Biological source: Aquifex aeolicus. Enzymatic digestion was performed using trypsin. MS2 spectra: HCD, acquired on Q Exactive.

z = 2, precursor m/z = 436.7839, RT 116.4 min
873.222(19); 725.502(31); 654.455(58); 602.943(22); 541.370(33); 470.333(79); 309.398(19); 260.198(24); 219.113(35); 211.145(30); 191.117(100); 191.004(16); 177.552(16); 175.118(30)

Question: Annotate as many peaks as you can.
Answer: 260.198 = y2 +IK; 470.333 = y4 +PL; 541.370 = y5 +A; 654.455 = y6 +L; 219.113 = b2 +FA; 191.117 = a2; 211.145 = int(PL)

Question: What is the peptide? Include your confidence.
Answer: FALAPLIK (very high, 99%)

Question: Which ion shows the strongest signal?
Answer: m/z 191.117, ion a2, the first 2 residues (FA), charge 1+, minus CO.

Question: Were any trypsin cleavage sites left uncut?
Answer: Count: 0.